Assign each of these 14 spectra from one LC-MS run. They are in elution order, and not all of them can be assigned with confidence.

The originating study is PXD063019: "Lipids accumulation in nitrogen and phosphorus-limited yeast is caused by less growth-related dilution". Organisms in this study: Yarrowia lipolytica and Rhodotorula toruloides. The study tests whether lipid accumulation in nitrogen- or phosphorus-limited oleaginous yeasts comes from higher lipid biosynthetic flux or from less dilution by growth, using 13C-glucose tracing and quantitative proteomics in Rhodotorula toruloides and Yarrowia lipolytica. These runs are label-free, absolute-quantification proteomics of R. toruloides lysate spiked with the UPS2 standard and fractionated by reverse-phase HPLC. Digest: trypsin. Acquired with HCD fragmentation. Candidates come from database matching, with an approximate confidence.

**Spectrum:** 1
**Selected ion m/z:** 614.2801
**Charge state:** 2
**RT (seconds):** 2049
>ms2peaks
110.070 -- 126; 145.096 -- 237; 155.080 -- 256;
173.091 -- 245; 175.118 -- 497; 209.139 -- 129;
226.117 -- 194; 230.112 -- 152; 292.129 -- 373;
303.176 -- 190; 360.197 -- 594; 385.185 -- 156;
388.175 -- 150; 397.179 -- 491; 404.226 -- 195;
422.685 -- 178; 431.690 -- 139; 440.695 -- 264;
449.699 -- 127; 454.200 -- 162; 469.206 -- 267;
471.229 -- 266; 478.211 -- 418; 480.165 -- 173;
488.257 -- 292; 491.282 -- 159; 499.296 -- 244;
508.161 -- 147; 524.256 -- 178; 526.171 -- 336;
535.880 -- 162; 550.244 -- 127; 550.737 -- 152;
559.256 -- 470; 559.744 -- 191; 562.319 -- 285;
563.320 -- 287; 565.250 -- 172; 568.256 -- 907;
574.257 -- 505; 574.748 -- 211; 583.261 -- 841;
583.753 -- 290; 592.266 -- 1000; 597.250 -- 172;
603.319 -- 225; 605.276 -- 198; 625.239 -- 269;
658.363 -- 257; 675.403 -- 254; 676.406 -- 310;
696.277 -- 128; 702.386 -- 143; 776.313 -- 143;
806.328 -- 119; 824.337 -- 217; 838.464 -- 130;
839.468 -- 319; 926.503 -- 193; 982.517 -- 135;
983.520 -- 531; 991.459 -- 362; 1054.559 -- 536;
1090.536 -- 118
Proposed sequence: DLGSEVAQTQR, carrying an aluminium ion in place of three protons (+23.958 Da) at an undetermined site (90%)
Explained peaks:
175.118,y1
303.176,y2
404.226,y3
508.161,b5-H2O
526.171,b5
603.319,y5
605.276,precursor-H2O++
625.239,b6
696.277,b7
702.386,y6
806.328,b8-H2O
824.337,b8

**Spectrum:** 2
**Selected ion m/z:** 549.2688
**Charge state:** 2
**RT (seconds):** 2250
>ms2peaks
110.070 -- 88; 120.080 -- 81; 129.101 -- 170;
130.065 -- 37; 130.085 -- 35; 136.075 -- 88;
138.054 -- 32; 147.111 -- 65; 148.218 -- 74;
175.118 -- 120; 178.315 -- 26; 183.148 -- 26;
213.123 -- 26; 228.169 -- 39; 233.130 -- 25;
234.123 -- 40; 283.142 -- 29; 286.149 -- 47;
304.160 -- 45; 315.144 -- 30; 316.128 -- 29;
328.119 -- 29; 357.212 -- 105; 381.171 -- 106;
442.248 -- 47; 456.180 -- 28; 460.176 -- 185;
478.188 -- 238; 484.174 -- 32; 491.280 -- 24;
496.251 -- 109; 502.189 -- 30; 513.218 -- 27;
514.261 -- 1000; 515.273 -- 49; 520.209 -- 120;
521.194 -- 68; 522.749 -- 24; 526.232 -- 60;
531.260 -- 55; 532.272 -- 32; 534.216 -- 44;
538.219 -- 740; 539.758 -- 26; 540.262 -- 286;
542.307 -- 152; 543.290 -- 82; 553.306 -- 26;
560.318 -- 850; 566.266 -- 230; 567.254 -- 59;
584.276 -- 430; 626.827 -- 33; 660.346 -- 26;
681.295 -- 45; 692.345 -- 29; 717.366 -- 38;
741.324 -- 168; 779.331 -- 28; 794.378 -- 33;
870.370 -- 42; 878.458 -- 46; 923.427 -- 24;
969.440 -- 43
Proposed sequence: no confident match

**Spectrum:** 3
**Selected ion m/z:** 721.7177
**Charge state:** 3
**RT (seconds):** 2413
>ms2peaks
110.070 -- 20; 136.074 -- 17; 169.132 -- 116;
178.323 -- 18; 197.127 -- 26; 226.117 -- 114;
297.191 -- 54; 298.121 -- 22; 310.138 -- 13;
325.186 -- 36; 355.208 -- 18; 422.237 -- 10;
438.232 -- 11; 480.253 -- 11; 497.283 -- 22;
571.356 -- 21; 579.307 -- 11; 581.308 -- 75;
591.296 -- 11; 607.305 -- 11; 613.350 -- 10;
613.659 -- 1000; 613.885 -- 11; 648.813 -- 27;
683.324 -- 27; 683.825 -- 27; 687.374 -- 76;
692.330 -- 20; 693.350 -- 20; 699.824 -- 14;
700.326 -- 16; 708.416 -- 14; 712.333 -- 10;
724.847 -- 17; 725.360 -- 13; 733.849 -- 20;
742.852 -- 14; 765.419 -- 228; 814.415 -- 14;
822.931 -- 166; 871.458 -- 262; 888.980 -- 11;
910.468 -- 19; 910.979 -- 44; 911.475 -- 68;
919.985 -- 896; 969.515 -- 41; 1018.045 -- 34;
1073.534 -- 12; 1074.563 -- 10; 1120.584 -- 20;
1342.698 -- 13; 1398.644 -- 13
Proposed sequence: GAPVPPN(+0.98)GVPRPAAQAGQPPQR (90%)
Share of listed intensity explained: 58%
Explained peaks:
169.132,int. PV-CO
197.127,int. PV
226.117,b3
297.191,a4
310.138,int. PPN(+0.98)
325.186,b4
422.237,b5
480.253,y4-NH3
497.283,y4
687.374,y13++
765.419,y15++
814.415,y16-NH3++
822.931,y16++
871.458,y17++
911.475,y18-NH3++
919.985,y18++
969.515,y19++
1018.045,y20++
1120.584,y11

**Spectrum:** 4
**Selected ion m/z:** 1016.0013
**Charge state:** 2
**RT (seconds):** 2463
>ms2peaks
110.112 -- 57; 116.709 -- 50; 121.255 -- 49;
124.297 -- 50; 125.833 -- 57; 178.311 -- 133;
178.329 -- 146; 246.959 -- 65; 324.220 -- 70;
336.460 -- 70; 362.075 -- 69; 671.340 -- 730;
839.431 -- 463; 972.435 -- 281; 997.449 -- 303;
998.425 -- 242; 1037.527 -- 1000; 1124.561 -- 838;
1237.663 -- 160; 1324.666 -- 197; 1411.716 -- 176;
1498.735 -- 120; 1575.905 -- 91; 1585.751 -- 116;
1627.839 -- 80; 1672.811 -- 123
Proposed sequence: SLGTSSSSSLSPTPAPGPSSAR (90%)
Share of listed intensity explained: 68%
Explained peaks:
671.340,y7
839.431,y9
1037.527,y11
1124.561,y12
1237.663,y13
1324.666,y14
1411.716,y15
1498.735,y16
1585.751,y17
1672.811,y18

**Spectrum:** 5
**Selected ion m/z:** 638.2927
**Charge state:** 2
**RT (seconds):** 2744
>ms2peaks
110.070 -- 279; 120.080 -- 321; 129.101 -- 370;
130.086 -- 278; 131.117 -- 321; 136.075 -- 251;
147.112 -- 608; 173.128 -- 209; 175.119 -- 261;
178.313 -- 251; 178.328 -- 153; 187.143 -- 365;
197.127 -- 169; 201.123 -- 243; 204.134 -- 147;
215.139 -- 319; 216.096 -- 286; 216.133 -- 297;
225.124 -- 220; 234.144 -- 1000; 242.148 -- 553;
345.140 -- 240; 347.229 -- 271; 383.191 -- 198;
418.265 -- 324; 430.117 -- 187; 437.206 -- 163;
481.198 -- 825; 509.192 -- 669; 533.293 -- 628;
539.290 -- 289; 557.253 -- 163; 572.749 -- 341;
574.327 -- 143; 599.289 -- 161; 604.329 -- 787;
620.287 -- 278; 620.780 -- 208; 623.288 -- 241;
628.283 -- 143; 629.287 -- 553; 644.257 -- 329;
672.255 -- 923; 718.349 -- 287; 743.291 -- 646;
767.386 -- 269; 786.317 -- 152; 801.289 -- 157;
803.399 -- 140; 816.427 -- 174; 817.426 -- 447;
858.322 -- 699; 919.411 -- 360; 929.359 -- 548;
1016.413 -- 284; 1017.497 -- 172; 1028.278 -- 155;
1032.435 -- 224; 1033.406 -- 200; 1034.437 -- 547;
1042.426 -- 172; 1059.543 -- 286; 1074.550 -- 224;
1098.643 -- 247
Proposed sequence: LQAGDYADALSK, carrying an aluminium ion in place of three protons (+23.958 Da) at an undetermined site (90%)
Explained peaks:
129.101,y1-H2O
130.086,y1-NH3
136.075,imm(Y)
147.112,y1
173.128,int. LS-CO
201.123,int. LS
216.133,y2-H2O
225.124,b2-NH3
234.144,y2
242.148,b2
347.229,y3
418.265,y4
481.198,a5
509.192,b5
533.293,y5
572.749,y11-H2O++
604.329,y6
629.287,precursor-H2O++
644.257,a6
672.255,b6
743.291,b7
767.386,y7
858.322,b8
929.359,b9
1016.413,y10-H2O
1034.437,y10
1042.426,b10

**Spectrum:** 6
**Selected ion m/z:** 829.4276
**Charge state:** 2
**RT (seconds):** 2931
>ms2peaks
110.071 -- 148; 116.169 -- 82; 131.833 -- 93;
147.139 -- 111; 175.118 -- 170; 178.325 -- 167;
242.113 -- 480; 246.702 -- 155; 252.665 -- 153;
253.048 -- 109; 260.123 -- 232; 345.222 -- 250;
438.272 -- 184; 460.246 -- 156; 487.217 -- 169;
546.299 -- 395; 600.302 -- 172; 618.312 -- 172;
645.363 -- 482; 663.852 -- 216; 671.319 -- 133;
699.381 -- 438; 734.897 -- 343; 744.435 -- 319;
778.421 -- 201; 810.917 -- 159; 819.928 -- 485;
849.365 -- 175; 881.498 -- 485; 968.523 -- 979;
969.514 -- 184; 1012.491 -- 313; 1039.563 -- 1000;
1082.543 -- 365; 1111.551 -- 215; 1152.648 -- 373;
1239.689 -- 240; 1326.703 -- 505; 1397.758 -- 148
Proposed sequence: TSAASSLASHVVSNGLR isolated at M+1 (90%)
Share of listed intensity explained: 78%
Explained peaks:
110.071,imm(H)
175.118,y1
242.113,b3-H2O
260.123,b3
345.222,y3
487.217,b6-H2O
546.299,y5
600.302,b7-H2O
618.312,b7
645.363,y6
663.852,y13++
699.381,y14++
734.897,y15++
744.435,y7
778.421,y16++
819.928,precursor-H2O++
881.498,y8
968.523,y9
1012.491,b11
1039.563,y10
1152.648,y11
1239.689,y12
1326.703,y13
1397.758,y14

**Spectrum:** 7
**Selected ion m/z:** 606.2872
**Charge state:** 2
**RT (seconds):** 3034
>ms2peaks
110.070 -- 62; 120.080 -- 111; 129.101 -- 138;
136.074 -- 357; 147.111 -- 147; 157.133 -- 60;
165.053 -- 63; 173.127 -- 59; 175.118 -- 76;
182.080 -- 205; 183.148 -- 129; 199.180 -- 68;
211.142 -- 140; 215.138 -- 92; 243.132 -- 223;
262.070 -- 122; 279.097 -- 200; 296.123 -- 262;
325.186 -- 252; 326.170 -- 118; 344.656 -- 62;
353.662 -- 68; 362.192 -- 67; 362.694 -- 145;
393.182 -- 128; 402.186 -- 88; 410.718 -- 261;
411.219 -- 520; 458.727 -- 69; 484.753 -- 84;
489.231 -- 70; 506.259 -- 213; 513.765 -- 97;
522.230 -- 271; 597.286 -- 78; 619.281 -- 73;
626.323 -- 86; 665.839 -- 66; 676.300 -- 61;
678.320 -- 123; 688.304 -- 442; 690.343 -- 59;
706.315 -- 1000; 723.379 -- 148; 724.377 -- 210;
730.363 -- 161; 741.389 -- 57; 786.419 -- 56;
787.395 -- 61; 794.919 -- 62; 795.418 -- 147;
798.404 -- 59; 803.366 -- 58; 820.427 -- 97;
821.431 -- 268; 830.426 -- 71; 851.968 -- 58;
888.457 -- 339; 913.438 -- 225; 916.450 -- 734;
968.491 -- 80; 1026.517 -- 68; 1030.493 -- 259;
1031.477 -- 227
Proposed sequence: RDSYPSPLNY (99%)
Share of listed intensity explained: 54%
Explained peaks:
136.074,imm(Y)
182.080,y1
183.148,int. PL-CO
211.142,int. PL
279.097,y2-NH3
296.123,y2
325.186,int. PLN
344.656,b6-H2O++
353.662,b6++
393.182,b7-H2O++
402.186,b7++
458.727,b8++
489.231,y4-NH3
506.259,y4
522.230,b4
597.286,precursor-H2O++
619.281,b5
678.320,a6
688.304,b6-H2O
690.343,y6
706.315,b6
803.366,b7
888.457,a8
916.450,b8
1030.493,b9

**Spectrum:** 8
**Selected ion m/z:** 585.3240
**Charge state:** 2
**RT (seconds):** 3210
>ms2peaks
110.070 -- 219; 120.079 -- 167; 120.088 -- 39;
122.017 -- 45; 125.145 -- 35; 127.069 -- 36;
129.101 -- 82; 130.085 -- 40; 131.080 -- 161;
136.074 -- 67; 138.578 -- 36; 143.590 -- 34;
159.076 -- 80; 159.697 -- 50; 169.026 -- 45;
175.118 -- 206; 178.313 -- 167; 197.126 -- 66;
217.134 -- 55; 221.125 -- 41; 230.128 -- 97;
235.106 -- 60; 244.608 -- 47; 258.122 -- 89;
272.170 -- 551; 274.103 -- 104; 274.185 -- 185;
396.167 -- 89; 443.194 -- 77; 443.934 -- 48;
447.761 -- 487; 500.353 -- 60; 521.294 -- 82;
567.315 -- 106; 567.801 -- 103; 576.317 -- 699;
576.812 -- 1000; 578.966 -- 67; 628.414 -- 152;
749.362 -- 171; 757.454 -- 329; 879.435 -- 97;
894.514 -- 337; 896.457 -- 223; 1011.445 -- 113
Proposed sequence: QFHEQLLVR (99%)
Share of listed intensity explained: 63%
Explained peaks:
110.070,imm(H)
120.079,imm(F)
175.118,y1
258.122,b2-H2O
274.185,y2
396.167,b3-NH3
447.761,y7++
500.353,y4
521.294,y8++
576.317,precursor-H2O++
576.812,precursor-NH3++
628.414,y5
757.454,y6
879.435,b7-NH3
894.514,y7
896.457,b7

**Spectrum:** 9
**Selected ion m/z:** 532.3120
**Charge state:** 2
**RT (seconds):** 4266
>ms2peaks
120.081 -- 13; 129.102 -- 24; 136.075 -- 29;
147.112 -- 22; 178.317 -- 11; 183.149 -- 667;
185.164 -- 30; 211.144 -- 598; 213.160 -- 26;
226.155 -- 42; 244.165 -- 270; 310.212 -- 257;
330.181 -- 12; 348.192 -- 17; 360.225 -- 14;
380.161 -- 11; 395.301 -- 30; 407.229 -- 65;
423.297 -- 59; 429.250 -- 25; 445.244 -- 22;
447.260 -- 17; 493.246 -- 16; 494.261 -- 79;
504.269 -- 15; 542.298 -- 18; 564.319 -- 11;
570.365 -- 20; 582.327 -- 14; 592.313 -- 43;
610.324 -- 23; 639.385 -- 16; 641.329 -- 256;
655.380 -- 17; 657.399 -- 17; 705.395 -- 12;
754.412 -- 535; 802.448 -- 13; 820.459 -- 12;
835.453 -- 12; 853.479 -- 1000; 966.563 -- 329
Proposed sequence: PLVIFSYPK (99%)
Share of listed intensity explained: 95%
Explained peaks:
120.081,imm(F)
129.102,y1-H2O
136.075,imm(Y)
147.112,y1
183.149,a2
185.164,int. LV-CO
211.144,b2
213.160,int. LV
226.155,y2-H2O
244.165,y2
310.212,b3
330.181,int. IFS-H2O
348.192,int. IFS
360.225,int. VIF
395.301,a4
407.229,y3
423.297,b4
447.260,int. VIFS
494.261,y4
570.365,b5
639.385,b6-H2O
641.329,y5
657.399,b6
754.412,y6
802.448,b7-H2O
820.459,b7
853.479,y7
966.563,y8

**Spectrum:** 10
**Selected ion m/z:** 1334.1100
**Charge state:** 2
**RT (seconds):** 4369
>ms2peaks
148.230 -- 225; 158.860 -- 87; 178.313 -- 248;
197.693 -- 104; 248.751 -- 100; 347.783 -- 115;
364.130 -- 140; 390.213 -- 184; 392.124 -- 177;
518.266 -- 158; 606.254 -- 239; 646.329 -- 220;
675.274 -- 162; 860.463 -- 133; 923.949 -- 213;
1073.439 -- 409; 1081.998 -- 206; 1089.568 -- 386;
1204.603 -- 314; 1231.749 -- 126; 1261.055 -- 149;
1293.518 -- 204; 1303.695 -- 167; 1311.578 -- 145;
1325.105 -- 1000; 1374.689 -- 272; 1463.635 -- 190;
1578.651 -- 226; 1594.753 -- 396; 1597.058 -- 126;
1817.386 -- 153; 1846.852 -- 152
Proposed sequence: C(+125.05)YITSQN(+0.98)HGYAVDTQTLQQGWK (80%); alternatively C(+125.05)YITSQ(+0.98)NHGYAVDTQTLQQGWK (15%)
Explained peaks (top candidate):
364.130,a2
390.213,y3
392.124,b2
518.266,y4
606.254,b4
646.329,y5
675.274,b5-H2O
860.463,y7
923.949,y16++
1073.439,b8
1081.998,y19++
1089.568,y9
1204.603,y10
1261.055,b21++
1293.518,b10
1325.105,precursor-H2O++
1374.689,y12
1463.635,b12
1578.651,b13
1846.852,y16

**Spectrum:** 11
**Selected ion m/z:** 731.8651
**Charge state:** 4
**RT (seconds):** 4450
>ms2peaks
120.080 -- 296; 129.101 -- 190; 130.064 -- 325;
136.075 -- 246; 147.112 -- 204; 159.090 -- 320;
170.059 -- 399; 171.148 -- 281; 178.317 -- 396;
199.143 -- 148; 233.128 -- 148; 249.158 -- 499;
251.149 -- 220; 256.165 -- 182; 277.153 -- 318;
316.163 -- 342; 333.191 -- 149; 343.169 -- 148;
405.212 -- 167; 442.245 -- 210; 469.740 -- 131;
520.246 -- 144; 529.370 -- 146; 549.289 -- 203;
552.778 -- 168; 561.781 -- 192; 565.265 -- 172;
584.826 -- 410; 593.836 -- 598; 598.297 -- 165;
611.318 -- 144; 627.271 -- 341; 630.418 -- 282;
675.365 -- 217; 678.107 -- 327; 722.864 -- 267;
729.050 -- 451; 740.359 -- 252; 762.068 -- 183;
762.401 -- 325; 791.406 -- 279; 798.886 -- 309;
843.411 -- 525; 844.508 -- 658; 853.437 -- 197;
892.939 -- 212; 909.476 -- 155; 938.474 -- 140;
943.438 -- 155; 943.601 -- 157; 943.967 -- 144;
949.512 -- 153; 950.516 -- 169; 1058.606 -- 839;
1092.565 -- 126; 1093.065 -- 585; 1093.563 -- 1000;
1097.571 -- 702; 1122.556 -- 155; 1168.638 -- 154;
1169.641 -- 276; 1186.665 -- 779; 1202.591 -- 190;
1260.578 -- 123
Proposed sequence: DGANEQTTEEVMRLYQDVDVTGVLLK isolated at M+1 (90%)
Share of listed intensity explained: 28%
Explained peaks:
129.101,y1-H2O
136.075,imm(Y)
147.112,y1
405.212,int. LYQ
529.370,y5
584.826,y11-H2O++
593.836,y11++
630.418,y6
675.365,y12++
844.508,y8
1058.606,y10
1168.638,y11-H2O
1169.641,y11-NH3
1186.665,y11

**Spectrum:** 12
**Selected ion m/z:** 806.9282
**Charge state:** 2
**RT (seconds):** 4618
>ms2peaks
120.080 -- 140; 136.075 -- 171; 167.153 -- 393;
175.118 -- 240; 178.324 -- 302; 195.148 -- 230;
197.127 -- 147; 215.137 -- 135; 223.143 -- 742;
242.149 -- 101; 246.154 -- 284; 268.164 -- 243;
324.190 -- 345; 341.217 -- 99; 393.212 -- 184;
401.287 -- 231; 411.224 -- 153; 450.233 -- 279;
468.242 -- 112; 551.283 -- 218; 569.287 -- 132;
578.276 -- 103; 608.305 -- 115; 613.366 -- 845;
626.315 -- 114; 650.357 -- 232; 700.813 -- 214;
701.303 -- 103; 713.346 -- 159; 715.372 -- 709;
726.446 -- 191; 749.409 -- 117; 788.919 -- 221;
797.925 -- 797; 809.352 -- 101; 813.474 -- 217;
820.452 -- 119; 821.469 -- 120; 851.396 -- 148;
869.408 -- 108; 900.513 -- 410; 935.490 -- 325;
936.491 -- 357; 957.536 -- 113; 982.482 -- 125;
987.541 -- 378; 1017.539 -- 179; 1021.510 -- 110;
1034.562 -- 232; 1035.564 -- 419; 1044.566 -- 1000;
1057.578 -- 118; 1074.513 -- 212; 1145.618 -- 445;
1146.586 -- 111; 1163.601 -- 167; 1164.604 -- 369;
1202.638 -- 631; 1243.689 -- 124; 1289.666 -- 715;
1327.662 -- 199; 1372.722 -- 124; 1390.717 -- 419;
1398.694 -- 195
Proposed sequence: LTAYEVDAVLAQYR isolated at M+1 (90%)
Share of listed intensity explained: 27%
Explained peaks:
136.075,imm(Y)
175.118,y1
197.127,b2-H2O
215.137,b2
268.164,b3-H2O
468.242,y8++
578.276,b5
650.357,y5
749.409,y6
797.925,precursor-NH3++
820.452,y7
935.490,y8
936.491,y8 iso1
1017.539,y9-NH3
1034.562,y9
1035.564,y9 iso1
1146.586,b11
1163.601,y10
1164.604,y10 iso1

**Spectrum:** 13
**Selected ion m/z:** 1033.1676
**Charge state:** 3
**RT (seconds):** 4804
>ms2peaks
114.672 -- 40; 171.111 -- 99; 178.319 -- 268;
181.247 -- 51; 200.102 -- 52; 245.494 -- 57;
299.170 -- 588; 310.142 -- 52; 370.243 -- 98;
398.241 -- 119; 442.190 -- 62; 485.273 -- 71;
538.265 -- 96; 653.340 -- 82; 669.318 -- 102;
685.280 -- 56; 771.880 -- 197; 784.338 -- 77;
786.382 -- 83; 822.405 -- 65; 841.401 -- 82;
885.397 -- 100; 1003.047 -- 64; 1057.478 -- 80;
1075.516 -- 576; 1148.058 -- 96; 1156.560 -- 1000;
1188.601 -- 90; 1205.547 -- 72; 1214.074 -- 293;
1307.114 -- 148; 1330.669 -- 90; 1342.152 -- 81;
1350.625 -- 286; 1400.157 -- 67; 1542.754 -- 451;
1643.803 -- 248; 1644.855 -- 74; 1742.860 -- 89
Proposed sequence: VAQVSWDPETNQVTPDAALPHW(+31.99)VFTEK (80%)
Explained peaks:
171.111,b2
200.102,int. AQ
299.170,b3
370.243,a4
398.241,b4
442.190,int. PETN
485.273,b5
538.265,y8++
653.340,b6-H2O
669.318,int. PETNQV
771.880,y13++
786.382,b7
822.405,y14++
841.401,y6
1075.516,y8
1148.058,y20-NH3++
1156.560,y20++
1188.601,y9
1205.547,y21-NH3++
1214.074,y21++
1307.114,y22++
1330.669,y11
1350.625,y23++
1400.157,y24++
1542.754,y13
1643.803,y14
1742.860,y15

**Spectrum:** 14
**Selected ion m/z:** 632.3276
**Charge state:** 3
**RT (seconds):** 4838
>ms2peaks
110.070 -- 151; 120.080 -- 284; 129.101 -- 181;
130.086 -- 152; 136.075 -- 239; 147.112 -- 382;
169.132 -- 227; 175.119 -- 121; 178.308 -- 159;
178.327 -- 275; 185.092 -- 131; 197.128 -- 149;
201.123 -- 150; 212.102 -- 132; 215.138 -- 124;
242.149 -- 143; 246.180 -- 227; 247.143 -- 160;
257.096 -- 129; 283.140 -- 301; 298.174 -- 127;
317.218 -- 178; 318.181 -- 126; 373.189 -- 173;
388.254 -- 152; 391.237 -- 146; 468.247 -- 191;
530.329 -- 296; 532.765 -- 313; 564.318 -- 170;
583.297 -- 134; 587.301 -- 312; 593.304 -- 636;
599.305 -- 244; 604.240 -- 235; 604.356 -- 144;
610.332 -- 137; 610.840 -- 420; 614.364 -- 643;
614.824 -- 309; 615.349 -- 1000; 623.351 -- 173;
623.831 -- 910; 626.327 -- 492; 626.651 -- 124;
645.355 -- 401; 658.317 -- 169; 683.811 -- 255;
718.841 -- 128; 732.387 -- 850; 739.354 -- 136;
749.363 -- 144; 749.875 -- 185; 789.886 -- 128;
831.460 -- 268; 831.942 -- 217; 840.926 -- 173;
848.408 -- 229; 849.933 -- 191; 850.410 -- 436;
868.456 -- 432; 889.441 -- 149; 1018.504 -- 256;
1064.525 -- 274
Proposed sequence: VPSILSGSLGEVSDAAAAVK and an aluminium ion in place of three protons (+23.958 Da), position not fixed by the fragments (90%)
Explained peaks:
129.101,y1-H2O
130.086,y1-NH3
147.112,y1
169.132,a2
197.128,b2
242.149,int. AAV
246.180,y2
298.174,int. PSI
317.218,y3
388.254,y4
530.329,y6
599.305,y19+++
626.327,precursor-H2O+++
626.651,precursor-NH3+++
645.355,y7
732.387,y8
749.875,y16++
831.460,y9
840.926,y18-H2O++
849.933,y18++
889.441,y19-H2O++
1064.525,b11